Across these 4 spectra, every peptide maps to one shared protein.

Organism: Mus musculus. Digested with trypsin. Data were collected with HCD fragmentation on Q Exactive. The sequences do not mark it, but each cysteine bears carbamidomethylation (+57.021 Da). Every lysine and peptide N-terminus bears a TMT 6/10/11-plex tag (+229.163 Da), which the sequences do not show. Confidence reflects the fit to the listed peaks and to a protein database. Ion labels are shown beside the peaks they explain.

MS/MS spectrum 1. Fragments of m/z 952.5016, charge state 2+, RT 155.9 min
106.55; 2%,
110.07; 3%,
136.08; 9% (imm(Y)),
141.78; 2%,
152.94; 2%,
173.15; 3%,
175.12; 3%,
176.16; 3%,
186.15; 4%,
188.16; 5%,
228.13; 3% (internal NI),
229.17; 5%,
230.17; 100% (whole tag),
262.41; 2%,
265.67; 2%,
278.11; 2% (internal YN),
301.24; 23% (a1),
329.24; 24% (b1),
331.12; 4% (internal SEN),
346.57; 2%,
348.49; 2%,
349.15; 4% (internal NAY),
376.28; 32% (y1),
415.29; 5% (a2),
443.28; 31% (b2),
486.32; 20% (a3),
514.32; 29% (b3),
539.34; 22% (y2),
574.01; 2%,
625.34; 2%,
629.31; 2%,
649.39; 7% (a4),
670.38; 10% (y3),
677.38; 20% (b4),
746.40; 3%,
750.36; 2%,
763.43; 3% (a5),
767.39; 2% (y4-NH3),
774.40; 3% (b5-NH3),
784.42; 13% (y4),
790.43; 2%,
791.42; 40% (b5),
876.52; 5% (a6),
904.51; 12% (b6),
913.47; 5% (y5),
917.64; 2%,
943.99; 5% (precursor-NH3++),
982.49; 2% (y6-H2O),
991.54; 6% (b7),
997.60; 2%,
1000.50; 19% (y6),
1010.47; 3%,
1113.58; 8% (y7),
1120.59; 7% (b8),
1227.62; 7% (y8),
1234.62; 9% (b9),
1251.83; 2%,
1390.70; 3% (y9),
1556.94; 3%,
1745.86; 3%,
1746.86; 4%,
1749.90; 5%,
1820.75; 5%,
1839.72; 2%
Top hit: VNAYNISENMYK
Estimated confidence: 0.99

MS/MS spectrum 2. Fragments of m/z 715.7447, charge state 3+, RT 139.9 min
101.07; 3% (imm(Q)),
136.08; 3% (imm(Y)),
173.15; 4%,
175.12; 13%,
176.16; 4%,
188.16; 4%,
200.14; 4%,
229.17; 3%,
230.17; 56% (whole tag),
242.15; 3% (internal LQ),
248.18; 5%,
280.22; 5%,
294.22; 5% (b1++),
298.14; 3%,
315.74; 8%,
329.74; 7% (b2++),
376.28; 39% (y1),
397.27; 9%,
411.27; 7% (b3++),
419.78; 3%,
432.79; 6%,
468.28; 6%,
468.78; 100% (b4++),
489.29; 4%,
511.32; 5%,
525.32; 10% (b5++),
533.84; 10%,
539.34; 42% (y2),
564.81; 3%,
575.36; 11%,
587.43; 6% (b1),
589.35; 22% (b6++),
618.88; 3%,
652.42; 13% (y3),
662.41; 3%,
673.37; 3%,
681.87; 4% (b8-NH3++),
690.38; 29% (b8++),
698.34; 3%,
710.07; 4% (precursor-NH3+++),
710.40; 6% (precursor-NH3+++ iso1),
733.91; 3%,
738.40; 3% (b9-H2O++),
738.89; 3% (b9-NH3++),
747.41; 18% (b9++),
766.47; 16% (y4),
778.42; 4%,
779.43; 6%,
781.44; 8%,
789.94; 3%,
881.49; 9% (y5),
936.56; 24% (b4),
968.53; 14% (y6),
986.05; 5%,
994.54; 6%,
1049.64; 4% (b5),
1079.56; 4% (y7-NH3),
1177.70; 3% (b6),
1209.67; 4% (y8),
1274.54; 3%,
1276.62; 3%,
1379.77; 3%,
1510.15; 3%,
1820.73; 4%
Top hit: KAYDLQSDNLYK
Estimated confidence: 0.99

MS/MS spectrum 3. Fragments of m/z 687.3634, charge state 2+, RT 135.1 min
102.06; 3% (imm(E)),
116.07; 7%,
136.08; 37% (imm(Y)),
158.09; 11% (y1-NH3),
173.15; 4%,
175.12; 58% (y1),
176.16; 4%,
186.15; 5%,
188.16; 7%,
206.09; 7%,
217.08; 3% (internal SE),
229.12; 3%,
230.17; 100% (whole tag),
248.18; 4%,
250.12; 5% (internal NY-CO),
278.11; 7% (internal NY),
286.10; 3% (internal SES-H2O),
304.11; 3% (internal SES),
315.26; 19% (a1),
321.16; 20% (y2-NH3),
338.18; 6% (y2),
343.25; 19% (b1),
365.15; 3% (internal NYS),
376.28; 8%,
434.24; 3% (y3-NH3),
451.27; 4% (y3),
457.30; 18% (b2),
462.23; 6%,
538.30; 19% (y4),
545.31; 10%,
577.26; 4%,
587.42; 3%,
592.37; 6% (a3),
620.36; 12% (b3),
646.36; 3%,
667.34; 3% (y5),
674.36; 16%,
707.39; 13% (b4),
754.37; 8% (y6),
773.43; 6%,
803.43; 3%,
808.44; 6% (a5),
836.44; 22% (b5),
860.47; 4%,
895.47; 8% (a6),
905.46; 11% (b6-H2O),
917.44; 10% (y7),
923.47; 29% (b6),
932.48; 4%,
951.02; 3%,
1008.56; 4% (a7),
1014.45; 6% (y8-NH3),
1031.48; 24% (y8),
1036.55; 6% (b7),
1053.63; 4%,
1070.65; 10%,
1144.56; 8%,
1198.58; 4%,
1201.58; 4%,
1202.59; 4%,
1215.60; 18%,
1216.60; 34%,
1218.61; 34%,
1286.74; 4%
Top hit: INYSESLYR
Estimated confidence: 0.90

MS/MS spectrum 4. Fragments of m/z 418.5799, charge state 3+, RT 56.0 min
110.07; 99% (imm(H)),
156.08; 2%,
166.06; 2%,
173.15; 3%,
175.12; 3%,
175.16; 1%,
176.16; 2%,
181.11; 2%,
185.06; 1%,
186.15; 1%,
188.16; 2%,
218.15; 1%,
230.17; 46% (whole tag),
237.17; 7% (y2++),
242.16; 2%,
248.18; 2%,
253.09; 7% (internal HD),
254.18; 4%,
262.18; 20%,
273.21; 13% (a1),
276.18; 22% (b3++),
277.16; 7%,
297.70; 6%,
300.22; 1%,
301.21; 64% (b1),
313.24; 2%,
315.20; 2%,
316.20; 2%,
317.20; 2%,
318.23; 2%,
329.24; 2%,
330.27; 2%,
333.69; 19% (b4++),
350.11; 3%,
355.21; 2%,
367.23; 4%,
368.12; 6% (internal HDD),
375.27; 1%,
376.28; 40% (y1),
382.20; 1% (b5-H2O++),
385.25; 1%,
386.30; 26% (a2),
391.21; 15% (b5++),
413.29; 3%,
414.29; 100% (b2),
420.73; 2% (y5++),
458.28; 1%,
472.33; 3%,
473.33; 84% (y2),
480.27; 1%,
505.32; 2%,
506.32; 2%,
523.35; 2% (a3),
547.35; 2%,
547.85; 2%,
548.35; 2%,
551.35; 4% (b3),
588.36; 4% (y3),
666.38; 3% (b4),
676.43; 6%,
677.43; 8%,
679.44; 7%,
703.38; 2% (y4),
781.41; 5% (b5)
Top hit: AIHDDPK
Estimated confidence: 0.99

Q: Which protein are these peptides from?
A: Nebulin (Neb, A0A571BF58).